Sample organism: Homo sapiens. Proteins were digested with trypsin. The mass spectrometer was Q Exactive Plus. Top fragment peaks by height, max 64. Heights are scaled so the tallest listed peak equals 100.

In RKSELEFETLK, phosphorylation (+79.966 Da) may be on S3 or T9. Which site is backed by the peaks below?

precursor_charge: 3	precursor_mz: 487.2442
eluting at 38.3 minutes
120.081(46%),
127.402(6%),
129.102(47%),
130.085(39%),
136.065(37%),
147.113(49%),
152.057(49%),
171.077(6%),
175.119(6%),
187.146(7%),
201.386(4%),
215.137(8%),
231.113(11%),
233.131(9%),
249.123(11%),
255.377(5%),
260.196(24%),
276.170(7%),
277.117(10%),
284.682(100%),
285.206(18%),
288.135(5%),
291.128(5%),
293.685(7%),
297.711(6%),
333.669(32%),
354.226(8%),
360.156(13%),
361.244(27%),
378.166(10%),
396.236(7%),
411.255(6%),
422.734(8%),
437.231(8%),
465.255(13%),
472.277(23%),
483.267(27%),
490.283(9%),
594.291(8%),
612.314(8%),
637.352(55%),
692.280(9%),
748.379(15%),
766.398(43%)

site: S3 | peptide: RKS[+79.9663]ELEFETLK. The ion evidence from y3 at 361.244, y5 at 637.352 and y6 at 766.398 matches a modified S3 and not a modification on T9.

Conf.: 99%
Assignments:
imm F	120.08
y1-H2O	129.10
y1-NH3	130.09
y1	147.11
int TL-CO	187.15
int TL	215.14
int EF-CO	249.12
y2	260.20
int EF	277.12
b2	285.21
b4++	291.13
b3-H3PO4	354.23
int FET-H2O	360.16
y3	361.24
int FET	378.17
y4-H2O	472.28
b4-H3PO4	483.27
y4	490.28
y5	637.35
y6-H2O	748.38
y6	766.40